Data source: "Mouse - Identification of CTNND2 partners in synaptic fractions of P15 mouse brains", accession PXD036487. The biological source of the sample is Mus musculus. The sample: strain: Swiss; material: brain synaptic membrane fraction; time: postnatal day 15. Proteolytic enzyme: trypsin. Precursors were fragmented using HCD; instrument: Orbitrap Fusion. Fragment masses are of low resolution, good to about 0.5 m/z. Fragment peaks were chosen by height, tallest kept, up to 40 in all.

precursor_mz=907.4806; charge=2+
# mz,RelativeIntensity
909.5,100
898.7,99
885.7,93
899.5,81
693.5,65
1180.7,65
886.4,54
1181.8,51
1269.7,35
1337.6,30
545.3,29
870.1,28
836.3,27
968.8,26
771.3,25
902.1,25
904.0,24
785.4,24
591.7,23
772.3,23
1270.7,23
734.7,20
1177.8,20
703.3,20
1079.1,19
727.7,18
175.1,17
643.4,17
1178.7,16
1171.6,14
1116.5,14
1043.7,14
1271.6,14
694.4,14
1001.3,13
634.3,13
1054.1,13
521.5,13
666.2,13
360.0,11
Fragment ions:
* 175.1 = y1 +R
* 360.0 = y3 +AN
* 643.4 = y6 +PSV
* 771.3 = y7 +Q
* 1269.7 = y12
* 545.3 = b5
* 1043.7 = b10
* 1171.6 = b11 +Q
* 1337.6 = b13-H2O
* 898.7 = parent-H2O^2
* 1270.7 = y12 isotope
Peptide matches: {"TSRAEGQTLVQPSVANR": "90%"}
Precursor error: +1.3 ppm
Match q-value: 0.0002
From protein: Plakophilin-4 (Pkp4, Q68FH0)
Location: 190-206
Taxon: Mus musculus
Observed mass: 1812.947 Da
Order not fixed by the main ion series: T1-E5, G6-V10, P12-V14, A15-N16